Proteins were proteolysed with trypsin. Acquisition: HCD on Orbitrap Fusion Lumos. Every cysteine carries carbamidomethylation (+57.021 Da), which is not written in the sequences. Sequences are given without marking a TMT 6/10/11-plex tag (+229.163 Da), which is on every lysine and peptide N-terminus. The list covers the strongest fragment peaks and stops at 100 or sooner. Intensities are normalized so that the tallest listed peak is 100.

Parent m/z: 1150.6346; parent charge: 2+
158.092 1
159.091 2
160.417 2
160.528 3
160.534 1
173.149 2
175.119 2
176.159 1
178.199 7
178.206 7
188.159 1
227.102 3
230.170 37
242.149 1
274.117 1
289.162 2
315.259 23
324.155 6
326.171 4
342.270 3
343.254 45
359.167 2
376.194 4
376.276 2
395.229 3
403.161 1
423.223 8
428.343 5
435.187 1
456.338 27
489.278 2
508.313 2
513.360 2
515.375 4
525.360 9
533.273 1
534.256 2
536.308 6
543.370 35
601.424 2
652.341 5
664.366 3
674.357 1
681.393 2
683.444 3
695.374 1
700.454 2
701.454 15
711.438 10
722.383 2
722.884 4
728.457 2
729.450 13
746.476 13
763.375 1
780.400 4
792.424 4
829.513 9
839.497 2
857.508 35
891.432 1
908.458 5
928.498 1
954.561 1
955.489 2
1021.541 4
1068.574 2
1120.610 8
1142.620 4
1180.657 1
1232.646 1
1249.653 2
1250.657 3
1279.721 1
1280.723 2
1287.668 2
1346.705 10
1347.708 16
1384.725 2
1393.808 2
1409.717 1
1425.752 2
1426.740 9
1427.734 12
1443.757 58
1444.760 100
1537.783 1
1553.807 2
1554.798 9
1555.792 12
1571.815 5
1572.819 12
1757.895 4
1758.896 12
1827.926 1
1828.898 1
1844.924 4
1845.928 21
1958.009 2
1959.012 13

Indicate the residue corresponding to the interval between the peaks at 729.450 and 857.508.
A gap of 128.058 fits glutamine (Q), residue mass 128.059.

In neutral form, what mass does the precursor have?
2299.255 Da, which is the difference m/z − 1.00728 multiplied by 2.

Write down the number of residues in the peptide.
A total of 18 residues.

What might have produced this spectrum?
IISWQPPEVIQQYLSGGR (prob. 99%)

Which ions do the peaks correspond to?
158.09 y1-NH3 | 159.09 imm(W) | 175.12 y1 | 227.10 internal PE | 230.17 whole tag | 242.15 internal IQ | 274.12 internal SW | 289.16 y3 | 315.26 a1 | 324.16 internal PPE | 326.17 internal PEV | 343.25 b1 | 359.17 y4-NH3 | 376.19 y4 | 423.22 internal PPEV | 428.34 a2 | 456.34 b2 | 489.28 y5 | 515.38 a3 | 525.36 b3-H2O | 533.27 internal IQQY | 536.31 internal PPEVI | 543.37 b3 | 652.34 y6 | 664.37 internal PPEVIQ | 695.37 internal PEVIQQ | 701.45 a4 | 711.44 b4-H2O | 722.38 y13++ | 729.45 b4 | 763.38 y7-NH3 | 780.40 y7 | 829.51 a5 | 839.50 b5-H2O | 857.51 b5 | 891.43 y8-NH3 | 908.46 y8 | 954.56 b6 | 1021.54 y9 | 1120.61 y10 | 1180.66 b8 | 1249.65 y11 | 1250.66 y11 isotope | 1279.72 b9 | 1280.72 b9 isotope | 1346.71 y12 | 1425.75 y13-H2O | 1426.74 y13-NH3 | 1427.73 y13-NH3 isotope | 1443.76 y13 | 1444.76 y13 isotope | 1553.81 y14-H2O | 1554.80 y14-NH3 | 1555.79 y14-NH3 isotope | 1571.82 y14 | 1757.90 y15 | 1844.92 y16 | 1958.01 y17

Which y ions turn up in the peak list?
y1, y3, y4, y5, y6, y7, y8, y9, y10, y11, y12, y13, y14, y15, y16 and y17.

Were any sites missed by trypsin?
None were missed.

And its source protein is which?
SEC14-like protein 2 (Sec14l2, Q99J08), residues 71 to 88.

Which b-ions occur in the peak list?
b1, b2, b3, b4, b5, b6, b8 and b9.